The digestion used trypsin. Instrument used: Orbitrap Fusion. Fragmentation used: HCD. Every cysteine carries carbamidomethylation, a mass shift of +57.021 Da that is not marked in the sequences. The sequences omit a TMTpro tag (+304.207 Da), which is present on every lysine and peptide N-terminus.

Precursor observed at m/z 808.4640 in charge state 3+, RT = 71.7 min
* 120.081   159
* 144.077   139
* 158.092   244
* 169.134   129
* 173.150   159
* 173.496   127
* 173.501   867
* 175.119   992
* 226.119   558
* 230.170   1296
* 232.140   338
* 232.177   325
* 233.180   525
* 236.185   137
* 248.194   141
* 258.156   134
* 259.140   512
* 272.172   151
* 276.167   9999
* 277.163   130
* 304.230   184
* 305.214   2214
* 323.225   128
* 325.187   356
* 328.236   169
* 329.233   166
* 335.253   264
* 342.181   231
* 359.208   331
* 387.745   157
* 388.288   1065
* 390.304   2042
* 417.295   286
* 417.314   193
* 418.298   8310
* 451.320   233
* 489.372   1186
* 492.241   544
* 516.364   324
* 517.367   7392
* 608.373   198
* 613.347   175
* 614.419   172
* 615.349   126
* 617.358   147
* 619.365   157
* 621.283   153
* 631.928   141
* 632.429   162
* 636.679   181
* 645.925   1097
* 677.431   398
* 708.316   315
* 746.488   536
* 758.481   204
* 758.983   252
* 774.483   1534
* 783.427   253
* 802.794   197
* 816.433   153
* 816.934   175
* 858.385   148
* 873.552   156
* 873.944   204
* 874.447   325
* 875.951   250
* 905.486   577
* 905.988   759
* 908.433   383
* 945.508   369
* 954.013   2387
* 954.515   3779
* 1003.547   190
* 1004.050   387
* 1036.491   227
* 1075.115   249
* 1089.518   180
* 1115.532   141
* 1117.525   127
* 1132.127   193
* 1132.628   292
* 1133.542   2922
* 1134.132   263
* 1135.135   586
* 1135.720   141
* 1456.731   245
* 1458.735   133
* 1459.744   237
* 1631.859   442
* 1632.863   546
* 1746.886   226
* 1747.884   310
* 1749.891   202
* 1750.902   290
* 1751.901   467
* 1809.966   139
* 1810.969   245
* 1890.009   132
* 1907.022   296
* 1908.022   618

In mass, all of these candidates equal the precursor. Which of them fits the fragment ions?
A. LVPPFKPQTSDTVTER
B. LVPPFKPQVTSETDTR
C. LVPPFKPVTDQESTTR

B; LVPPFKPQVTSETDTR. b and y ions with a match: 15 for A, 19 for B and 14 for C.

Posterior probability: 99%
Peak labels:
| m/z | ion |
|---|---|
| 276.17 | y2 |
| 418.30 | b1 |
| 517.37 | b2 |
| 954.52 | y14²⁺ iso1 |
| 1133.54 | y10 |
| 954.01 | y14²⁺ |
| 305.21 | intact tag |
| 390.30 | a1 |
| 774.48 | int PPFK |
| 489.37 | a2 |
| 645.93 | b6²⁺ |
| 175.12 | y1 |
| 905.99 | y13²⁺ iso1 |
| 1908.02 | y14 iso1 |
| 905.49 | y13²⁺ |
| 226.12 | int PQ |
| 492.24 | y4 |
| 259.14 | y2-NH3 |
| 677.43 | int PFK |
| 1004.05 | y15²⁺ iso1 |
| 908.43 | y8 |
| 945.51 | y14-NH3²⁺ |
| 325.19 | int PQV |
| 708.32 | y6 |
| 1907.02 | y14 |
| 783.43 | y11²⁺ |
| 758.98 | b8²⁺ iso1 |
| 1810.97 | y13 iso1 |
| 158.09 | y1-NH3 |
| 342.18 | int PPF |
| 1036.49 | y9 |
| 758.48 | b8²⁺ |
| 802.79 | prec-NH3³⁺ |
| 1003.55 | y15²⁺ |
| 614.42 | b3 |
| 120.08 | immonium F |
| 621.28 | y5 |
| 1115.53 | y10-H2O |
| 1809.97 | y13 |
| 258.16 | y2-H2O |
| 1890.01 | y14-NH3 |